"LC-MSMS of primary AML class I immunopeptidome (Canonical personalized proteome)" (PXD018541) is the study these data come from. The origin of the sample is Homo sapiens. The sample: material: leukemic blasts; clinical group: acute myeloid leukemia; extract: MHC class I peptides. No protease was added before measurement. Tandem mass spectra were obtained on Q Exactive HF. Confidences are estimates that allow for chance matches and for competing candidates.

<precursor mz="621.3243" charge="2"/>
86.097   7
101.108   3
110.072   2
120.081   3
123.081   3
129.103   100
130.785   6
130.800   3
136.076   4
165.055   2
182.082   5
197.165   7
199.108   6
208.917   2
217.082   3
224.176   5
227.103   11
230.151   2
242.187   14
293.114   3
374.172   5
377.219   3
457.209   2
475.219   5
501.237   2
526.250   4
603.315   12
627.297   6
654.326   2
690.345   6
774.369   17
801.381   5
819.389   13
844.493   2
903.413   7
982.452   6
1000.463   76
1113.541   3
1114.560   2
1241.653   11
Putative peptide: KLPEFTKSEY (confidence 99%)
Modified residues: none | Molecular formula: C58H88N12O18 | Monoisotopic mass: 1240.6340 Da | Explained intensity: 57% | Bond coverage: 8 of 9 | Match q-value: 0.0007 | From protein: Kelch-like protein 24 (KLHL24, Q6TFL4) | Location: 347-356 | Taxon: Homo sapiens | Measured neutral mass: 1240.634 Da | Residues the ladder does not order: S8-E9
Annotated peaks:
m/z 182.082: y1
m/z 526.250: y4
m/z 627.297: y5
m/z 774.369: y6
m/z 903.413: y7
m/z 1000.463: y8
m/z 1113.541: y9
m/z 242.187: b2
m/z 844.493: b7
m/z 293.114: y2-H2O
m/z 982.452: y8-H2O
m/z 224.176: b2-H2O
m/z 101.108: a1
m/z 199.108: int. PE-CO
m/z 217.082: int. SE
m/z 227.103: int. PE
m/z 230.151: int. TK
m/z 374.172: int. PEF
m/z 377.219: int. FTK
m/z 475.219: int. PEFT
m/z 603.315: int. PEFTK
m/z 690.345: int. PEFTKS
m/z 86.097: L/I immonium
m/z 120.081: F immonium
m/z 136.076: Y immonium